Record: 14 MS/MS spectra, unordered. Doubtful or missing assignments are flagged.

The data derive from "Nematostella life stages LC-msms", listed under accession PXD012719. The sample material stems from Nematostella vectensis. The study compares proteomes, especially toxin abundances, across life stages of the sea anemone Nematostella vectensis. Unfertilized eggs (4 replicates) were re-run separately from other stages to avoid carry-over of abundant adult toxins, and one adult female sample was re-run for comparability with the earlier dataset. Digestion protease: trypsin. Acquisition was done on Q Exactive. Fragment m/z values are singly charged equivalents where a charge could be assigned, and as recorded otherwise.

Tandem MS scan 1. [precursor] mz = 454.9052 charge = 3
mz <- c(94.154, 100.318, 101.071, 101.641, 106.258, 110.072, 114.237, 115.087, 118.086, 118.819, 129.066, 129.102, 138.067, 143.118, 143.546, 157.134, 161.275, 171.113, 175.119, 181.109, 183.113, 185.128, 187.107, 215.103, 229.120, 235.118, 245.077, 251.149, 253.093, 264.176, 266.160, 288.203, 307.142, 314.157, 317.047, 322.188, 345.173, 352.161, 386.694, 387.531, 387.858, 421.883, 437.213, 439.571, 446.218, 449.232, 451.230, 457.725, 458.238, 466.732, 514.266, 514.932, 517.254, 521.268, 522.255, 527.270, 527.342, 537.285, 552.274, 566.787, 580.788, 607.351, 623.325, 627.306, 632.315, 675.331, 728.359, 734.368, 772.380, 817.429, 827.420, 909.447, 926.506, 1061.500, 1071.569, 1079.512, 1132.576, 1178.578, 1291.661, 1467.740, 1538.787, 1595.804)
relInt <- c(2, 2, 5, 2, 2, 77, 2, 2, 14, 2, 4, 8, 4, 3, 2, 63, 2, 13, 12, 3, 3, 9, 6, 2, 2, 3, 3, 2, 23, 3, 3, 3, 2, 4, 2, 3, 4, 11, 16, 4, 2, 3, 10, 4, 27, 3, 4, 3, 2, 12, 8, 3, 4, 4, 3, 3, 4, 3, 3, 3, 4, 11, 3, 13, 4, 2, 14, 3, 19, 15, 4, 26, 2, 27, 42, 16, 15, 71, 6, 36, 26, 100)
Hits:
* AIHDVVTHKDEV | confident, 99%
Calculated monoisotopic mass: 1361.6939 Da; Matched intensity: 36%
Fragment ions: 118.09 y1+; 627.31 y5+; 314.16 y5++; 728.36 y6+; 827.42 y7+; 926.51 y8+; 521.27 y9++; 1178.58 y10+; 1291.66 y11+; 185.13 b2+; 322.19 b3+; 437.21 b4+; 623.33 b11++; 229.12 y2-H2O+; 580.79 y10-H2O++; 157.13 a2+; 449.23 parent-NH3+++; 352.16 internal-HDV; 451.23 internal-HDVV; 110.07 imm(H)

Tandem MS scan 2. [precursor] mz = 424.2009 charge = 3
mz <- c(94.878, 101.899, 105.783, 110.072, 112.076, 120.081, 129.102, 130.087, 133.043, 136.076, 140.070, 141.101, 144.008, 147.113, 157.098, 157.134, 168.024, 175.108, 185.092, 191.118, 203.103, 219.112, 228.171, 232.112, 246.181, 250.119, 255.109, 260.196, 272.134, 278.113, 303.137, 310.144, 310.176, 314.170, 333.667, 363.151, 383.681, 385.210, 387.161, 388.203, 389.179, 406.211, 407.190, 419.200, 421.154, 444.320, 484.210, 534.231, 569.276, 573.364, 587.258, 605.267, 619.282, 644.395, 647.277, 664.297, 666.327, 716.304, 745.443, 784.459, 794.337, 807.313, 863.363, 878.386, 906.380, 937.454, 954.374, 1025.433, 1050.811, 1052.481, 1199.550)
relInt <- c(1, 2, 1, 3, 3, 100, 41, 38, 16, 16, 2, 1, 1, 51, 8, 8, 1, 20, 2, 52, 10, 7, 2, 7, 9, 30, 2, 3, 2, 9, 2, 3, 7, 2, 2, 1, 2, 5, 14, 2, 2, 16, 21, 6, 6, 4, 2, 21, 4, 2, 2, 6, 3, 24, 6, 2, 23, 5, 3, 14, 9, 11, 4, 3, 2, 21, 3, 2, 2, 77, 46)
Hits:
* AFDRDPYC(+57.02)VK | confident, 99%
Calculated monoisotopic mass: 1269.5812 Da; Matched intensity: 69%
Fragment ions: 147.11 y1+; 246.18 y2+; 406.21 y3+; 569.28 y4+; 666.33 y5+; 333.67 y5++; 937.45 y7+; 1052.48 y8+; 1199.55 y9+; 219.11 b2+; 605.27 b5+; 303.14 b5++; 129.10 y1-H2O+; 130.09 y1-NH3+; 228.17 y2-H2O+; 388.20 y3-H2O+; 587.26 b5-H2O+; 191.12 a2+; 272.13 internal-DR; 387.16 internal-DRD; 419.20 internal-FDR; 421.15 internal-PYC(+57.02); 534.23 internal-FDRD; 120.08 imm(F); 133.04 imm(C(cam)); 136.08 imm(Y)

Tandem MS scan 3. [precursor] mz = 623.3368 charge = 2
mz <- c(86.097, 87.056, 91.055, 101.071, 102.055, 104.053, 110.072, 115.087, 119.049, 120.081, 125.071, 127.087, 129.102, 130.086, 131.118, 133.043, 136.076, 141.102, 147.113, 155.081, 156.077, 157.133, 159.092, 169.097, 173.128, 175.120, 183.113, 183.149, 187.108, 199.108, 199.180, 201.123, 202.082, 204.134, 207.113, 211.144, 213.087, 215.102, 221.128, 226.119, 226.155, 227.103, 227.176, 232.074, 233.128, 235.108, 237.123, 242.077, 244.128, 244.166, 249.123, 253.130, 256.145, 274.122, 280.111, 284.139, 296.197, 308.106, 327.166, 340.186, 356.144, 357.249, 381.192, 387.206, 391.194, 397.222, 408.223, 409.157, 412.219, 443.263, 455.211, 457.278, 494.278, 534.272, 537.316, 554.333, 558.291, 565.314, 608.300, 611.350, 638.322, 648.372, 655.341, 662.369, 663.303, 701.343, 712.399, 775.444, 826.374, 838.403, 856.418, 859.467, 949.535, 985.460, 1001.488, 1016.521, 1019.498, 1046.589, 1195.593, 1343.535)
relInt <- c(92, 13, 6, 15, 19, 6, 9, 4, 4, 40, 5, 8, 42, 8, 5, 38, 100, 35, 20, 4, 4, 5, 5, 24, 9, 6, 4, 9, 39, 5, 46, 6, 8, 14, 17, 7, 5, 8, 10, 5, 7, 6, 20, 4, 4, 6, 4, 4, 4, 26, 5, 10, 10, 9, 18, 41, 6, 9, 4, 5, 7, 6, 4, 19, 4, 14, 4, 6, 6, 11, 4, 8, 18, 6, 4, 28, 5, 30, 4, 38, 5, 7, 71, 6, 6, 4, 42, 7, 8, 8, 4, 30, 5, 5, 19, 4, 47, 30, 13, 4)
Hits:
* ILC(+57.02)FTGPPGVGK | confident, 99%
Calculated monoisotopic mass: 1244.6587 Da; Matched intensity: 41%
Fragment ions: 147.11 y1+; 204.13 y2+; 457.28 y5+; 554.33 y6+; 611.35 y7+; 712.40 y8+; 859.47 y9+; 1019.50 y10+; 227.18 b2+; 387.21 b3+; 534.27 b4+; 129.10 y1-H2O+; 130.09 y1-NH3+; 187.11 y2-NH3+; 1001.49 y10-H2O+; 199.18 a2+; 408.22 internal-PPGVG; 409.16 internal-C(+57.02)FT; 86.10 imm(L/I); 120.08 imm(F); 133.04 imm(C(cam))

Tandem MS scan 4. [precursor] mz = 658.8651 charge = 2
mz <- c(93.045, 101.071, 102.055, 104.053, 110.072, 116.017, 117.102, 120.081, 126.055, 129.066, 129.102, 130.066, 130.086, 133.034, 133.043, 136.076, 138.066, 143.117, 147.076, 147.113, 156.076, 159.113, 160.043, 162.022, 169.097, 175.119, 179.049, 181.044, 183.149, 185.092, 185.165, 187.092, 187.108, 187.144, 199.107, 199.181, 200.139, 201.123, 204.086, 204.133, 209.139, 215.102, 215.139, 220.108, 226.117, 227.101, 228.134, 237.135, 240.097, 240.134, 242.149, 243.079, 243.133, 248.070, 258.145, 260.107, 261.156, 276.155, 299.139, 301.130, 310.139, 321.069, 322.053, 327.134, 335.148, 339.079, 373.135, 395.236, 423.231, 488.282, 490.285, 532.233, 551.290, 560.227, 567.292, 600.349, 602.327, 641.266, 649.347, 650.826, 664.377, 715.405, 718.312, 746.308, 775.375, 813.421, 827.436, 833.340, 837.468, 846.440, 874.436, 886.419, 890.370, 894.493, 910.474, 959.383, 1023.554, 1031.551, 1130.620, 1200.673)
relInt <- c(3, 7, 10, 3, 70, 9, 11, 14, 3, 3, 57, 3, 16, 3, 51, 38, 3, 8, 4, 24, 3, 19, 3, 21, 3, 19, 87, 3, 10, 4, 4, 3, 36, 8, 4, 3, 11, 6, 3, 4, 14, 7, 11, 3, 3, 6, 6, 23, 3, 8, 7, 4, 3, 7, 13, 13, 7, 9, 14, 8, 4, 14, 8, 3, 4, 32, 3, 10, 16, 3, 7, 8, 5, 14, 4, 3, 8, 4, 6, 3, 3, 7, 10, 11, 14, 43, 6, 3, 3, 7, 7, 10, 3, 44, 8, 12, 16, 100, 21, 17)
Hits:
* SVVHGALYTLEK | confident, 99%
Calculated monoisotopic mass: 1315.7136 Da; Matched intensity: 42%
Fragment ions: 147.11 y1+; 276.16 y2+; 490.29 y4+; 837.47 y7+; 894.49 y8+; 1031.55 y9+; 1130.62 y10+; 187.11 b2+; 423.23 b4+; 551.29 b6+; 664.38 b7+; 827.44 b8+; 129.10 y1-H2O+; 130.09 y1-NH3+; 258.15 y2-H2O+; 169.10 b2-H2O+; 910.47 b9-H2O+; 1023.55 b10-H2O+; 159.11 a2+; 242.15 internal-GAL; 102.06 imm(E); 110.07 imm(H); 136.08 imm(Y)

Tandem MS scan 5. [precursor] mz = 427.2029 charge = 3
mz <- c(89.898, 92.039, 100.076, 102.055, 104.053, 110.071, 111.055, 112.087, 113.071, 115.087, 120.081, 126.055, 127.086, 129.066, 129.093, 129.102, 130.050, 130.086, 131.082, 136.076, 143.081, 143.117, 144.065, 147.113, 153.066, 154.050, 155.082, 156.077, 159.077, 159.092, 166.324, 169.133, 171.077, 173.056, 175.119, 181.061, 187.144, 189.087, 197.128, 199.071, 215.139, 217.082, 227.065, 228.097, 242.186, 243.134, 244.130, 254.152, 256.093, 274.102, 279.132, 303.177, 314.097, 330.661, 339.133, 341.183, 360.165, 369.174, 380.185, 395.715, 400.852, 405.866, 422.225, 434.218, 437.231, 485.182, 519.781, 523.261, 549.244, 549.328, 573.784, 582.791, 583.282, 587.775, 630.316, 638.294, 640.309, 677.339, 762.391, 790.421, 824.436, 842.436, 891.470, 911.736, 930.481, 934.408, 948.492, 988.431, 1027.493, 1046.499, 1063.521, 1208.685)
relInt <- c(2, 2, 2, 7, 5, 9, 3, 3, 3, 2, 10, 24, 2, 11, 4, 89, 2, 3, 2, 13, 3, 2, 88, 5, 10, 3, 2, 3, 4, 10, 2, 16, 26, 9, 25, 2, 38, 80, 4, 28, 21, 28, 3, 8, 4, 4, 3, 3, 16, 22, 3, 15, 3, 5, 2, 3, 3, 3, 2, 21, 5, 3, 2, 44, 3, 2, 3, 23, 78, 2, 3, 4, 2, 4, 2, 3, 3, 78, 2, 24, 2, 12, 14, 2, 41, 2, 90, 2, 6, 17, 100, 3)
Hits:
* DTDGTLKDMQR | confident, 99%
Calculated monoisotopic mass: 1278.5874 Da; Matched intensity: 65%
Fragment ions: 175.12 y1+; 303.18 y2+; 434.22 y3+; 549.24 y4+; 677.34 y5+; 790.42 y6+; 395.72 y6++; 891.47 y7+; 948.49 y8+; 1063.52 y9+; 582.79 y10++; 217.08 b2+; 330.66 y5-NH3++; 437.23 y7-H2O++; 930.48 y8-H2O+; 1046.50 y9-NH3+; 523.26 y9-H2O++; 573.78 y10-H2O++; 199.07 b2-H2O+; 314.10 b3-H2O+; 189.09 a2+; 131.08 internal-GT-CO; 159.08 internal-GT; 173.06 internal-DG; 187.14 internal-TL-CO; 197.13 internal-TL-H2O; 215.14 internal-TL; 242.19 internal-LK; 244.13 internal-KD; 256.09 internal-TDG-H2O; 274.10 internal-TDG; 104.05 imm(M); 112.09 imm(R-NH3)

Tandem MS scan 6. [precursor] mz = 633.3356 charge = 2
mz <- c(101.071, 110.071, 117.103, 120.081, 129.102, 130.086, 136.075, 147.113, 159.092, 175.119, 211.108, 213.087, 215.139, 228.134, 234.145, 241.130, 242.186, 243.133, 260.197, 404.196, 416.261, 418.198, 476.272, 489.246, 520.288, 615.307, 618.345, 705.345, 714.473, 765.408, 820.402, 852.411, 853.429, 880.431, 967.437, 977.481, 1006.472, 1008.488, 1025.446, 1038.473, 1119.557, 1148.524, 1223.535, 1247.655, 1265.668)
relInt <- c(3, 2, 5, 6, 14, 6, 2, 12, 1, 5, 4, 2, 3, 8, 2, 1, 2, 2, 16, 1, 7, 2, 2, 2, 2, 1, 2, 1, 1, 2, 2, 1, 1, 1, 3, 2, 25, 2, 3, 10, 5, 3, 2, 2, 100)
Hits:
* TRYVWNADLK | fairly confident, 90%
Calculated monoisotopic mass: 1264.6564 Da; Matched intensity: 67%
Fragment ions: 147.11 y1+; 260.20 y2+; 520.29 b4+; 820.40 b6+; 1006.47 b8+; 1119.56 b9+; 129.10 y1-H2O+; 130.09 y1-NH3+; 242.19 y2-H2O+; 241.13 b2-NH3+; 404.20 b3-NH3+; 1265.67 parent+; 136.08 imm(Y); 159.09 imm(W)

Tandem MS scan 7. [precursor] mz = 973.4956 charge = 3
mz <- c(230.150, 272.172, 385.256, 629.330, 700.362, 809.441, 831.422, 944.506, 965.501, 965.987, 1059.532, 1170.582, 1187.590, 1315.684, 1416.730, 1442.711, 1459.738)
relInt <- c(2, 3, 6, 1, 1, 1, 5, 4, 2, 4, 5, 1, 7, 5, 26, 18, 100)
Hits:
* LSESGAWIENIMKFLIDQSYFTAVR | tentative, 60%
* another sequence or form | tentative, 40%
Fragment ions: 1459.74 b13+; 1442.71 b13-NH3+; 965.50 b17-H2O++; 965.99 b17-NH3++

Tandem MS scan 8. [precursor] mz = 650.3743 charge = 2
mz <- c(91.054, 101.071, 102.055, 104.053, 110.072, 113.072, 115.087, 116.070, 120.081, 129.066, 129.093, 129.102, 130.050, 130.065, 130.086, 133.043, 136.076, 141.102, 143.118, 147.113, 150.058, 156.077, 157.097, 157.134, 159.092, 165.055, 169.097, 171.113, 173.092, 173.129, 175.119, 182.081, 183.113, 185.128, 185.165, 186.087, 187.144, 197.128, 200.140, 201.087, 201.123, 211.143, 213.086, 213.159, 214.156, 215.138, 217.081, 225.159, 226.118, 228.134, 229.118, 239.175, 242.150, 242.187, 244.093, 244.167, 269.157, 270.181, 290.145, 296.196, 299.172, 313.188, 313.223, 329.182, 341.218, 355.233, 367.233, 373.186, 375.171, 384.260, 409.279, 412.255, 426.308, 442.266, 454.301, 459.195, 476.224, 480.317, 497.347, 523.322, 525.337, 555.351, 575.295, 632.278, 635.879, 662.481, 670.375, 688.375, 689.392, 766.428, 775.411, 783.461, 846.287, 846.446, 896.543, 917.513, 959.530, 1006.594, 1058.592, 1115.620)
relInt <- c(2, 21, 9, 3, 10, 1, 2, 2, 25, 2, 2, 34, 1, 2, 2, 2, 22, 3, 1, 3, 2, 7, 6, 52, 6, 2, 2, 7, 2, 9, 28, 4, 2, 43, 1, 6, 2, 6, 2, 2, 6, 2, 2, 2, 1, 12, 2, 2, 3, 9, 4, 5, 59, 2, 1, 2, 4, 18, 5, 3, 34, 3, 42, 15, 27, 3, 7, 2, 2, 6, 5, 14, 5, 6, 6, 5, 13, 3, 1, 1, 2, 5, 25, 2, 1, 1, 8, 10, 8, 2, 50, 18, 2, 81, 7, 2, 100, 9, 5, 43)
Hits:
* ALGVLASLVWDR | confident, 99%
Calculated monoisotopic mass: 1298.7347 Da; Matched intensity: 65%
Fragment ions: 175.12 y1+; 290.15 y2+; 476.22 y3+; 575.30 y4+; 688.38 y5+; 775.41 y6+; 846.45 y7+; 959.53 y8+; 1058.59 y9+; 1115.62 y10+; 185.13 b2+; 242.15 b3+; 341.22 b4+; 454.30 b5+; 525.34 b6+; 459.20 y3-NH3+; 157.13 a2+; 214.16 a3+; 313.22 a4+; 426.31 a5+; 497.35 a6+; 129.10 internal-GV-CO; 143.12 internal-LG-CO; 157.10 internal-GV; 171.11 internal-LG; 173.13 internal-SL-CO; 183.11 internal-SL-H2O; 185.17 internal-VL-CO; 201.12 internal-SL; 213.16 internal-VL; 270.18 internal-LGV; 159.09 imm(W)

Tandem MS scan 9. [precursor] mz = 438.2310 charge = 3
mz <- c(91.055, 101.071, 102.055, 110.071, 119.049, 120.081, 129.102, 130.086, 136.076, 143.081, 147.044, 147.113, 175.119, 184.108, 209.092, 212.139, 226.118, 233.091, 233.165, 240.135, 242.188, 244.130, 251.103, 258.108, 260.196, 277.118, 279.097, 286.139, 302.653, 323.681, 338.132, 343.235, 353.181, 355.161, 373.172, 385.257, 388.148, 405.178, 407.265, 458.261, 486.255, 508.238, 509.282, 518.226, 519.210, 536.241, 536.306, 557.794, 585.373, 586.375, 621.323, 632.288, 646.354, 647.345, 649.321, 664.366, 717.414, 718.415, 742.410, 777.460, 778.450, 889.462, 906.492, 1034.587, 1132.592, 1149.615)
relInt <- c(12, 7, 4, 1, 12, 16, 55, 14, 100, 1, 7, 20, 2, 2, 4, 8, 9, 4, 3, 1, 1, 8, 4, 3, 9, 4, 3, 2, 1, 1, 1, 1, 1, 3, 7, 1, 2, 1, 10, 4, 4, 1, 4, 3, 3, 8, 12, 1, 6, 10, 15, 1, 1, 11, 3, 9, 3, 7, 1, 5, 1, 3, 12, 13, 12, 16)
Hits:
* YDKEIQEFLK | confident, 99%
Calculated monoisotopic mass: 1311.6711 Da; Matched intensity: 78%
Fragment ions: 147.11 y1+; 260.20 y2+; 407.27 y3+; 536.31 y4+; 664.37 y5+; 906.49 y7+; 1034.59 y8+; 1149.62 y9+; 279.10 b2+; 536.24 b4+; 649.32 b5+; 129.10 y1-H2O+; 130.09 y1-NH3+; 242.19 y2-H2O+; 646.35 y5-H2O+; 647.35 y5-NH3+; 323.68 y5-H2O++; 889.46 y7-NH3+; 509.28 y8-NH3++; 1132.59 y9-NH3+; 518.23 b4-H2O+; 519.21 b4-NH3+; 632.29 b5-NH3+; 251.10 a2+; 508.24 a4+; 621.32 a5+; 244.13 internal-DK; 258.11 internal-QE; 277.12 internal-EF; 355.16 internal-DKE-H2O; 373.17 internal-DKE; 405.18 internal-QEF; 486.26 internal-DKEI; 101.07 imm(Q); 102.06 imm(E); 120.08 imm(F); 136.08 imm(Y)

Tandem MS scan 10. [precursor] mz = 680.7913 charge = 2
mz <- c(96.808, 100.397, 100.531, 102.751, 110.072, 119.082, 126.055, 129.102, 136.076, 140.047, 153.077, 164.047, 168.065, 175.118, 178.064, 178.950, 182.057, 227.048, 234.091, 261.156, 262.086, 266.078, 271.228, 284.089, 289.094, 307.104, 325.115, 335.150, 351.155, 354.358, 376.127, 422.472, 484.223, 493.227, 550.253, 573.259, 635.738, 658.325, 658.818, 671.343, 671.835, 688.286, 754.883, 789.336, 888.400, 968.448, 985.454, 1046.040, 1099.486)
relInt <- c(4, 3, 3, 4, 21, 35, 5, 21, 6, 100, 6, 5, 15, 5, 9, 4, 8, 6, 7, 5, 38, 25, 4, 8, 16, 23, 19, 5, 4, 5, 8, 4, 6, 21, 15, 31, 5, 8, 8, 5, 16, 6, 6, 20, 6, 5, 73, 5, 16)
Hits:
* TC(+57.02)NPVTDHTC(+57.02)R | confident, 99%
Calculated monoisotopic mass: 1359.5660 Da; Matched intensity: 41%
Fragment ions: 175.12 y1+; 335.15 y2+; 573.26 y4+; 688.29 y5+; 789.34 y6+; 888.40 y7+; 985.45 y8+; 493.23 y8++; 1099.49 y9+; 550.25 y9++; 262.09 b2+; 376.13 b3+; 484.22 y8-H2O++; 234.09 a2+; 110.07 imm(H)

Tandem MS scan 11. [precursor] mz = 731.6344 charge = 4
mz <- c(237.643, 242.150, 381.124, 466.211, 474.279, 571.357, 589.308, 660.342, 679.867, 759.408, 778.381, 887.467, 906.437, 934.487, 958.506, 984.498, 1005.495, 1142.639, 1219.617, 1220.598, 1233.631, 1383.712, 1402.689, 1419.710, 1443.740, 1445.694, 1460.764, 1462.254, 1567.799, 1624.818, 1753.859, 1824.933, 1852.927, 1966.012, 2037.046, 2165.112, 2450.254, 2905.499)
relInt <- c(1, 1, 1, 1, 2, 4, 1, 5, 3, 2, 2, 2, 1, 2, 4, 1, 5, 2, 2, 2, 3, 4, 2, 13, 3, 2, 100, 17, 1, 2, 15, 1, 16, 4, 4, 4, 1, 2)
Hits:
* RPDGNYSRPILNPSGEVIAQVADGNRK | fairly confident, 90%
Calculated monoisotopic mass: 2922.5060 Da; Matched intensity: 38%
Fragment ions: 474.28 y4+; 237.64 y4++; 589.31 y5+; 660.34 y6+; 759.41 y7+; 887.47 y8+; 958.51 y9+; 1443.74 y14+; 1383.71 b12+; 1567.80 b14+; 1624.82 b15+; 1753.86 b16+; 1852.93 b17+; 1966.01 b18+; 2037.05 b19+; 2165.11 b20+; 2450.25 b23+; 1824.93 a17+; 1462.25 parent++

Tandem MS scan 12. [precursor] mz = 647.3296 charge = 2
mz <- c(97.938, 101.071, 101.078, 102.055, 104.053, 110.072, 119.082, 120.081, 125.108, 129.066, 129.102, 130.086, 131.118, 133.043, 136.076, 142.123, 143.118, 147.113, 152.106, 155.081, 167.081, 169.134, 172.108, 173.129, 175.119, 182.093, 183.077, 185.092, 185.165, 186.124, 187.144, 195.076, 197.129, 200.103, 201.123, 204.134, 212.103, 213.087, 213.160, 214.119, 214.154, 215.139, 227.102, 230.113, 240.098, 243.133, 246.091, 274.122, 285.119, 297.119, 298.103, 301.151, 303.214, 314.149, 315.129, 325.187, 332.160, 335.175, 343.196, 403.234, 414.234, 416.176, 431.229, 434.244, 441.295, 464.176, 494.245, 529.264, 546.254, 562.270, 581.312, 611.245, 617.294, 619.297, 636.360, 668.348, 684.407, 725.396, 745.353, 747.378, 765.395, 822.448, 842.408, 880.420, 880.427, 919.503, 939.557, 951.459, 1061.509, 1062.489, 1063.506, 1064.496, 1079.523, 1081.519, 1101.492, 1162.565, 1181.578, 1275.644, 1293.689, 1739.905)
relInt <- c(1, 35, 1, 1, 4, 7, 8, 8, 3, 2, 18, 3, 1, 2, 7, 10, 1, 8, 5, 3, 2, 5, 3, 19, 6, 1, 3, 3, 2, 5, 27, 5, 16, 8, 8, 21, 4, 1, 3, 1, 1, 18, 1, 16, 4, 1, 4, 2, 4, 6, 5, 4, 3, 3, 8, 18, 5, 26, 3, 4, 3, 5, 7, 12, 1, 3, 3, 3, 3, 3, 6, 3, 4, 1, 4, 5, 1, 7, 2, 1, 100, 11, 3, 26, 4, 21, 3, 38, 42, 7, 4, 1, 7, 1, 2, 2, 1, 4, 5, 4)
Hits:
* LTQADPSFVMGK | confident, 99%
Calculated monoisotopic mass: 1292.6435 Da; Matched intensity: 69%
Fragment ions: 147.11 y1+; 204.13 y2+; 335.18 y3+; 434.24 y4+; 581.31 y5+; 668.35 y6+; 765.40 y7+; 880.42 y8+; 951.46 y9+; 1079.52 y10+; 215.14 b2+; 343.20 b3+; 414.23 b4+; 529.26 b5+; 129.10 y1-H2O+; 130.09 y1-NH3+; 186.12 y2-H2O+; 747.38 y7-H2O+; 1061.51 y10-H2O+; 1062.49 y10-NH3+; 1162.57 y11-H2O+; 197.13 b2-H2O+; 325.19 b3-H2O+; 842.41 b8-H2O+; 187.14 a2+; 167.08 internal-PS-H2O; 172.11 internal-QA-CO; 185.09 internal-PS; 200.10 internal-QA; 212.10 internal-TQ-H2O; 213.09 internal-DP; 230.11 internal-TQ; 301.15 internal-TQA; 314.15 internal-PSF-H2O; 315.13 internal-QAD; 332.16 internal-PSF; 416.18 internal-TQAD; 431.23 internal-PSFV; 562.27 internal-PSFVM; 101.07 imm(Q); 104.05 imm(M); 120.08 imm(F)

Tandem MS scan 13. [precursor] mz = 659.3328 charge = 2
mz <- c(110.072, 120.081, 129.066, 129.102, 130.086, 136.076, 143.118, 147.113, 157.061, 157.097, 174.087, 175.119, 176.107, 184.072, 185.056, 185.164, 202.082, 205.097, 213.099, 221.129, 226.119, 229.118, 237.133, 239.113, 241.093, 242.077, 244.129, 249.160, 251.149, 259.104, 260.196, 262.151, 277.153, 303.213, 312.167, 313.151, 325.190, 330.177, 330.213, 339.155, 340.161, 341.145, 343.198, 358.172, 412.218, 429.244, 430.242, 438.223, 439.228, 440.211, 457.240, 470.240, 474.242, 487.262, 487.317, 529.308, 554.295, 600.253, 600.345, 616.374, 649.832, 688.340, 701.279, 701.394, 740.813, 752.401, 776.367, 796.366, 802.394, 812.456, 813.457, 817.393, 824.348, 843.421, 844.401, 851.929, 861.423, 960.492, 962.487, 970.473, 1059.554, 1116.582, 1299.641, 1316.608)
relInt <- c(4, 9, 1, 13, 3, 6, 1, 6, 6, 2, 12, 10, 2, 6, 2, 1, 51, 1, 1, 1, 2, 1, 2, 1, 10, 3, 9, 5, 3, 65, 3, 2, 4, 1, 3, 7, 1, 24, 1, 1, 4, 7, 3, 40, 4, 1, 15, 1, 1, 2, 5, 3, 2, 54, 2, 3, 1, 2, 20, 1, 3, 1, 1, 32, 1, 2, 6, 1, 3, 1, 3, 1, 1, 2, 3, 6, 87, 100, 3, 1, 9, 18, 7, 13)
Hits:
* NSGVVC(+57.02)TIGPASR | confident, 99%
Calculated monoisotopic mass: 1316.6507 Da; Matched intensity: 82%
Fragment ions: 175.12 y1+; 262.15 y2+; 430.24 y4+; 487.26 y5+; 600.35 y6+; 701.39 y7+; 861.42 y8+; 960.49 y9+; 1059.55 y10+; 1116.58 y11+; 202.08 b2+; 259.10 b3+; 358.17 b4+; 457.24 b5+; 470.24 y5-NH3+; 843.42 y8-H2O+; 844.40 y8-NH3+; 184.07 b2-H2O+; 185.06 b2-NH3+; 241.09 b3-H2O+; 242.08 b3-NH3+; 340.16 b4-H2O+; 341.15 b4-NH3+; 439.23 b5-H2O+; 440.21 b5-NH3+; 174.09 a2+; 330.18 a4+; 429.24 a5+; 129.10 internal-GV-CO; 157.10 internal-GV; 226.12 internal-GPA; 244.13 internal-SGV; 313.15 internal-GPAS; 343.20 internal-SGVV; 474.24 internal-VC(+57.02)TI

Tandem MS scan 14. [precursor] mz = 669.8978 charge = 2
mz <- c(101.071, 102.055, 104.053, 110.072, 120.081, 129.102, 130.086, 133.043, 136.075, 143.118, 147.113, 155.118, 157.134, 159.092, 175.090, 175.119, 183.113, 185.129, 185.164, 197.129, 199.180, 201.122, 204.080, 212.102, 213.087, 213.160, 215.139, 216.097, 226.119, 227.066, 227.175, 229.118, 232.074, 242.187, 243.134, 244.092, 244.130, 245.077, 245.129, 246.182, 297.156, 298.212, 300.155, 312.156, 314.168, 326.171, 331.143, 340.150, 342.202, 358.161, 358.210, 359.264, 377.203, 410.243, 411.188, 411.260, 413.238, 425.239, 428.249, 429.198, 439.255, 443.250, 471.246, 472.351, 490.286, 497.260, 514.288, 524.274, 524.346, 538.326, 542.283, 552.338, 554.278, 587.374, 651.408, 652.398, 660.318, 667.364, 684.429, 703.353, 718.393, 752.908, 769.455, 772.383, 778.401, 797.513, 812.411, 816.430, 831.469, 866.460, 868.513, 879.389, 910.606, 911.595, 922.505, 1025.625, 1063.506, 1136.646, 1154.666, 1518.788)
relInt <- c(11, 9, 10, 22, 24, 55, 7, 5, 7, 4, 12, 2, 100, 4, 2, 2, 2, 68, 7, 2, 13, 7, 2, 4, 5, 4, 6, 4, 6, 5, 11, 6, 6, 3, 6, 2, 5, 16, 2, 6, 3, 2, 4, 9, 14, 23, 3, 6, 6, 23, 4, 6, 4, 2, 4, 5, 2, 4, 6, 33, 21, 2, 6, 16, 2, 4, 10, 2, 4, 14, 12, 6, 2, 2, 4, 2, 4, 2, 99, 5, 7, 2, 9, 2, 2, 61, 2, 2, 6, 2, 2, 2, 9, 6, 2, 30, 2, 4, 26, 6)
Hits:
* ALEDILPDLLVK | confident, 99%
Calculated monoisotopic mass: 1337.7806 Da; Matched intensity: 74%
Fragment ions: 147.11 y1+; 246.18 y2+; 359.26 y3+; 472.35 y4+; 587.37 y5+; 684.43 y6+; 797.51 y7+; 910.61 y8+; 1025.63 y9+; 1154.67 y10+; 185.13 b2+; 314.17 b3+; 429.20 b4+; 542.28 b5+; 129.10 y1-H2O+; 130.09 y1-NH3+; 1136.65 y10-H2O+; 411.19 b4-H2O+; 524.27 b5-H2O+; 157.13 a2+; 514.29 a5+; 185.16 internal-LV-CO; 199.18 internal-IL-CO; 201.12 internal-DI-CO; 213.09 internal-PD; 213.16 internal-LV; 215.14 internal-LE-CO; 227.07 internal-ED-H2O; 227.18 internal-IL; 229.12 internal-DI; 243.13 internal-LE; 245.08 internal-ED; 326.17 internal-LPD; 340.15 internal-LED-H2O; 342.20 internal-DIL; 358.16 internal-LED; 439.26 internal-DILP; 471.25 internal-LEDI; 538.33 internal-PDLLV; 102.06 imm(E)